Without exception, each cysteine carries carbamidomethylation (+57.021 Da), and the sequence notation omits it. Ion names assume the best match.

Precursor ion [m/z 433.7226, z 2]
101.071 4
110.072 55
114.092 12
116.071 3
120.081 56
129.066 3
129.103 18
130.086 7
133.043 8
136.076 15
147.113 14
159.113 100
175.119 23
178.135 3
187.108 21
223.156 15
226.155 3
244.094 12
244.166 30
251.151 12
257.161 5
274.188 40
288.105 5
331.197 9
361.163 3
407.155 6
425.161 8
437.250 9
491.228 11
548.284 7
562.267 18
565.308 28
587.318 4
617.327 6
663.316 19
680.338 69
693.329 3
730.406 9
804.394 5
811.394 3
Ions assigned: 101.071 -> immonium Q, 136.076 -> immonium Y, 159.113 -> a2, 175.119 -> y1, 187.108 -> b2, 244.094 -> int DQ, 257.161 -> y2-NH3, 274.188 -> y2, 407.155 -> int DQY, 437.250 -> y3, 548.284 -> y4-NH3, 565.308 -> y4, 663.316 -> y5-NH3, 680.338 -> y5
Proposed peptides:
#1 SVDQYVR	99%
Mods: none
Formula: C37H59N11O13
Monoisotopic mass: 865.4294 Da
Mass error: +1.5 ppm
Intensity explained: 53%
Cleavages seen: 5 of 6
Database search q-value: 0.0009
Observed mass: 865.431 Da
Order not shown by the fragments: S1-V2

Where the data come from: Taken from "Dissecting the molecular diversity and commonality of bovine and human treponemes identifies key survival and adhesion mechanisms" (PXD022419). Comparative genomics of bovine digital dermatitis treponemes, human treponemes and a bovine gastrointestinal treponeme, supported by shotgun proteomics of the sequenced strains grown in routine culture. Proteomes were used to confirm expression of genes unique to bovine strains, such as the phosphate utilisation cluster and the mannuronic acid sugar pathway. Experimental condition: organism: Treponema pedis; material: cell pellet. The peptides come from proteins digested with trypsin. Which instrument? Q Exactive.